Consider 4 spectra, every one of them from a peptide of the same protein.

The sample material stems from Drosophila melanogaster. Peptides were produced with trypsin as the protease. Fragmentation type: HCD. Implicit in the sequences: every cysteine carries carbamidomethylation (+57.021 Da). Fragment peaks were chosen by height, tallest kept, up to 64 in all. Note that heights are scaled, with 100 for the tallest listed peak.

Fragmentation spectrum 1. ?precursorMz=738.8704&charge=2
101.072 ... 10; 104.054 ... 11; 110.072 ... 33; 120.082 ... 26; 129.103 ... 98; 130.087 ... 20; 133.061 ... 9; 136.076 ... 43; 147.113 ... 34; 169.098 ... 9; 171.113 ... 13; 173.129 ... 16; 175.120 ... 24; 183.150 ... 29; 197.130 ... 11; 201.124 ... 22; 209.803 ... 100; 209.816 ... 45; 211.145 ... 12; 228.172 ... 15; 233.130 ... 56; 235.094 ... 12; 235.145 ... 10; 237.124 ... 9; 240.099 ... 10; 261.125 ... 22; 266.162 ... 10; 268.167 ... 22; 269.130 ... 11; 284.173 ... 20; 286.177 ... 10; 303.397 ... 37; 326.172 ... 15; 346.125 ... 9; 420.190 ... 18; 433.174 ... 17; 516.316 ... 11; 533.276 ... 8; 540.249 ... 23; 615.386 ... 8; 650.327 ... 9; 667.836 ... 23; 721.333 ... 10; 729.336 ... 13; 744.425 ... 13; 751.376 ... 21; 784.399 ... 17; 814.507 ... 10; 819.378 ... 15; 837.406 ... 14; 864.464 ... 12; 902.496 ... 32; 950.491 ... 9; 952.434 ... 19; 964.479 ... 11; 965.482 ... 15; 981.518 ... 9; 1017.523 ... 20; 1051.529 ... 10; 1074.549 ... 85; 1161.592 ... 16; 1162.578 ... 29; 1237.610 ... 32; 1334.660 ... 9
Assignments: immonium Y 136.08; y1 175.12; internal-PYGD 433.17; y4 516.32; y5 615.39; y12 2+ 667.84; y6 744.43; y8 902.50; y9 1017.52; y10 1074.55; y11 1237.61; y12 1334.66
Leading candidate: AAPYGDGTEVLVER (secure)

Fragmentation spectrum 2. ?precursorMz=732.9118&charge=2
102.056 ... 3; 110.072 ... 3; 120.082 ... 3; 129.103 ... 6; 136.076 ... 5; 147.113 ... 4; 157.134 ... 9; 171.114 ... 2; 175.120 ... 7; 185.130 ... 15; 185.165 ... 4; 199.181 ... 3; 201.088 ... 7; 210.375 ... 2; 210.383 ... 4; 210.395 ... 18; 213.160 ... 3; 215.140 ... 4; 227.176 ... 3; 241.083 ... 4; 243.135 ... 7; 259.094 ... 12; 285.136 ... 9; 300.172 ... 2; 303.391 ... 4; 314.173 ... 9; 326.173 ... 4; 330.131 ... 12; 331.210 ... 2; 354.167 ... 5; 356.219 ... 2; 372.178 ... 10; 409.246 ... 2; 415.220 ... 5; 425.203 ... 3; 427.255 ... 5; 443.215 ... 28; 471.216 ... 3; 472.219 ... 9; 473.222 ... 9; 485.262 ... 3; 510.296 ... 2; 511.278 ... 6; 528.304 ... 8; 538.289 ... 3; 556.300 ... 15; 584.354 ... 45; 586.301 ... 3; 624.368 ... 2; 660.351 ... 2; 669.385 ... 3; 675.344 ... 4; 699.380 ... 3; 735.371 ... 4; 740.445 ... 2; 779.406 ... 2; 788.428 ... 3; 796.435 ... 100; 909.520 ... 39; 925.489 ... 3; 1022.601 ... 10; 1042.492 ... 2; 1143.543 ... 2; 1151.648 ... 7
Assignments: immonium E 102.06; a2 157.13; y1 175.12; b2 185.13; internal-IL-CO 199.18; internal-AE 201.09; internal-EI-CO 215.14; internal-IL 227.18; internal-EE-H2O 241.08; internal-EI 243.14; internal-EE 259.09; b3 314.17; internal-LPN(deam) 326.17; internal-AEE 330.13; y3 331.21; internal-EEI-H2O 354.17; internal-EIL 356.22; internal-EEI 372.18; a4 415.22; b4-H2O 425.20; b4 443.22; internal-EEIL 485.26; a5 528.30; b5-H2O 538.29; b5 556.30; y6 584.35; b6 669.39; y7 699.38; y8-NH3 779.41; y8 796.44; y9 909.52; y10 1022.60; y11 1151.65
Leading candidate: LAEEILPN(deam)GPVGVR (secure)

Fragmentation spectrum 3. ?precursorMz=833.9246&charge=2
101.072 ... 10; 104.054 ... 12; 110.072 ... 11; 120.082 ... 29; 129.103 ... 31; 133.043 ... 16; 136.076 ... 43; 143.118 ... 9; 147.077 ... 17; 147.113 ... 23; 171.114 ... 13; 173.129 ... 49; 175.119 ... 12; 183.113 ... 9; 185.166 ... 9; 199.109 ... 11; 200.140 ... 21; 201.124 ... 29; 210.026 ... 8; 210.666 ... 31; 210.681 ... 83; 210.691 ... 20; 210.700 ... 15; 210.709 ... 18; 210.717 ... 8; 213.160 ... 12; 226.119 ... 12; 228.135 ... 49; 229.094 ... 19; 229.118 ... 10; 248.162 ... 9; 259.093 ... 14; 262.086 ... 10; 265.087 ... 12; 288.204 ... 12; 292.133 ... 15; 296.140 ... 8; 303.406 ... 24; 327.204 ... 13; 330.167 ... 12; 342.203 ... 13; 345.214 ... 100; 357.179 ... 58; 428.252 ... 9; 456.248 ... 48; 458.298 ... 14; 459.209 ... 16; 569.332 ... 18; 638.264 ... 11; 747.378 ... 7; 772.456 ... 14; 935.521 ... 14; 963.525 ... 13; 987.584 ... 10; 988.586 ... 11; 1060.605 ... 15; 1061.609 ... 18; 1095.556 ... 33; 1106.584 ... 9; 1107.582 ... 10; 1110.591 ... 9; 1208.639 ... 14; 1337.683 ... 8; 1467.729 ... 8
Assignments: immonium Q 101.07; y1-H2O 129.10; immonium C(cam) 133.04; immonium Y 136.08; y1 147.11; a2 173.13; b2-H2O 183.11; b2 201.12; y2 248.16; y3-H2O 327.20; b3 330.17; y3 345.21; internal-SQVI 428.25; y4 458.30; b4 459.21; y7 772.46; y8 935.52; y9 1095.56; y10 1208.64; y11 1337.68
Leading candidate: SIEEICYSQVIPTK (secure)

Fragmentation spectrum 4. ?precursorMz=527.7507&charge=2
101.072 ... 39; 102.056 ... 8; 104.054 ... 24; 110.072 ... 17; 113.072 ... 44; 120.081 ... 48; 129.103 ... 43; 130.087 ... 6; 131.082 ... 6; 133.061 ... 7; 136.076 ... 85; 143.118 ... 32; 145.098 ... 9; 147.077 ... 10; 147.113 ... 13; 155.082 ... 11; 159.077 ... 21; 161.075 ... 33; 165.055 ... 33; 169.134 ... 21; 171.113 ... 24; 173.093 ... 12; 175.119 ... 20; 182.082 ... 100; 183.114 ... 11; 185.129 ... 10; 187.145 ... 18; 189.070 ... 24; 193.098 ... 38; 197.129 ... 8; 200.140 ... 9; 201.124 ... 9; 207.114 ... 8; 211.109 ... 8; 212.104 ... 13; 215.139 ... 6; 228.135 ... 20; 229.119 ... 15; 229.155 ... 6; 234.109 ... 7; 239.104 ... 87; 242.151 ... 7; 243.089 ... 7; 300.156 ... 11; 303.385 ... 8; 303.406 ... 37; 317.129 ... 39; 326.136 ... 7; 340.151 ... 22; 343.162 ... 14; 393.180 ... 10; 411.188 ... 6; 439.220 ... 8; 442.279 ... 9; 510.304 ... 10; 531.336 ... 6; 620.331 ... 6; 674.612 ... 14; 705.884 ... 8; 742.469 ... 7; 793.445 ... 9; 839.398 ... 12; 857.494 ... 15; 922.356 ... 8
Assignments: immonium Q 101.07; immonium M 104.05; immonium Y 136.08; a2 161.08; y1 182.08; b2 189.07; y2 239.10; internal-DLA 300.16; b3 317.13; y3 340.15; internal-QVD 343.16; y4-H2O 393.18; y4 411.19
Leading candidate: GMQVDLATGY (secure)

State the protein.
SD19268p (Dmel\CG8778, A1Z934).

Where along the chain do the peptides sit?
AAPYGDGTEVLVER (28-41), LAEEILPNGPVGVR (234-247), GMQVDLATGY (256-265), SIEEICYSQVIPTK (266-279).

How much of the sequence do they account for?
52 of 299 residues covered (17%).